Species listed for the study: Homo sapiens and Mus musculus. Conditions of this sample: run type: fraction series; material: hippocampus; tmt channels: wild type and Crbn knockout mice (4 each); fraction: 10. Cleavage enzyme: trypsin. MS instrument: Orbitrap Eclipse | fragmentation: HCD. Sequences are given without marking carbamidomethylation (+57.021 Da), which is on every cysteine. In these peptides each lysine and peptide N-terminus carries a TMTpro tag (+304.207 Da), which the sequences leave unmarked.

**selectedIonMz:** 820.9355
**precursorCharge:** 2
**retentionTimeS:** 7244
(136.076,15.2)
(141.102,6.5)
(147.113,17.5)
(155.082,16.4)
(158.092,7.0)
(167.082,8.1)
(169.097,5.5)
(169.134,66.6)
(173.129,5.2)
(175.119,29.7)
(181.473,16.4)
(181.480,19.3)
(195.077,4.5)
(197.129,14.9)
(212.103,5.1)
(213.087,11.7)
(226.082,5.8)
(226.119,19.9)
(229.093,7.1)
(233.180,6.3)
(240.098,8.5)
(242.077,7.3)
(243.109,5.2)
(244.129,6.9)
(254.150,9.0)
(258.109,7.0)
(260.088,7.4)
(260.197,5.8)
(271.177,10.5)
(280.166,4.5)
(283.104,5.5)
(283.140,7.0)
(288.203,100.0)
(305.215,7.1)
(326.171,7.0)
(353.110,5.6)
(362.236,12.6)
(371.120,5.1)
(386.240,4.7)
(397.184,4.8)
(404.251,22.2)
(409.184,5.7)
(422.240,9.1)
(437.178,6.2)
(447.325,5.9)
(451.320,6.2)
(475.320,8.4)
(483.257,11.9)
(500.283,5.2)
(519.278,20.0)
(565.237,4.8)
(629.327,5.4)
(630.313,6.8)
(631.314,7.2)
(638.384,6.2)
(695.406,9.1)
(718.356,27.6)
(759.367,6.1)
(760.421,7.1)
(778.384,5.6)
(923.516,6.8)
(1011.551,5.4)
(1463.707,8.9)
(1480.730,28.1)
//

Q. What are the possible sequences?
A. GLYGIDSMPDLR (very strong)

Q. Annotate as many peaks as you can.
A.
288.203,y2
175.119,y1
718.356,y6
136.076,Imm-Y
362.236,b1
483.257,y4-NH3
271.177,y2-NH3
695.406,b4
475.320,b2
305.215,whole tag
326.171,internal-PDL
158.092,y1-NH3
923.516,b6
638.384,b3
447.325,a2
500.283,y4